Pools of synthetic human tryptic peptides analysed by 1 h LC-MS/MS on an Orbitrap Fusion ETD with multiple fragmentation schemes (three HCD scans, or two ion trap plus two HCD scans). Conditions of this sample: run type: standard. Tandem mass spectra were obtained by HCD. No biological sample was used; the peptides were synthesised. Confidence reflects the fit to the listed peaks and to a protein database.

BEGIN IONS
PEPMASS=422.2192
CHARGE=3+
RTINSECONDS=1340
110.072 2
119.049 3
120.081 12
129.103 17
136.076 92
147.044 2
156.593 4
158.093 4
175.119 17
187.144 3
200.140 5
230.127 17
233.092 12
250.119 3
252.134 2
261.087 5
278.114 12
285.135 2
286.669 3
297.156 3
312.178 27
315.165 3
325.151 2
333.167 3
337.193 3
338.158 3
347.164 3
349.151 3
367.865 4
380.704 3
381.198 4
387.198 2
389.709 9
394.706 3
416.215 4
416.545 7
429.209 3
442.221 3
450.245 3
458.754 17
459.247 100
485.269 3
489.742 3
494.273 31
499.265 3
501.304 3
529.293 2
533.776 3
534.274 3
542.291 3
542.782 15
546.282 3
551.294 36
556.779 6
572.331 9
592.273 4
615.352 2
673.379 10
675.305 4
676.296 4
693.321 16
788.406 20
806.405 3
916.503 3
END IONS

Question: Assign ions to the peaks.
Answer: 175.119 -> y1, 312.178 -> y2, 156.593 -> y2++, 459.247 -> y3, 230.127 -> y3++, 572.331 -> y4, 286.669 -> y4++, 673.379 -> y5, 337.193 -> y5++, 788.406 -> y6, 394.706 -> y6++, 916.503 -> y7, 458.754 -> y7++, 494.273 -> y8++, 551.294 -> y9++, 367.865 -> y9+++, 278.114 -> b2, 349.151 -> b3, 592.273 -> b5, 693.321 -> b6, 347.164 -> b6++, 806.405 -> b7, 158.093 -> y1-NH3, 442.221 -> y3-NH3, 450.245 -> y7-NH3++, 485.269 -> y8-H2O++, 542.291 -> y9-H2O++, 542.782 -> y9-NH3++, 261.087 -> b2-NH3, 675.305 -> b6-H2O, 676.296 -> b6-NH3, 338.158 -> b6-H2O++, 250.119 -> a2, 416.215 -> prec-H2O+++, 416.545 -> prec-NH3+++, 200.140 -> int AK, 285.135 -> int FH, 315.165 -> int AKD, 429.209 -> int NAKD, 499.265 -> int TIFH, 110.072 -> imm. H, 120.081 -> imm. F, 136.076 -> imm. Y

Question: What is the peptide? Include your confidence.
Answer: YNAKDTIFHR
Confidence: 99%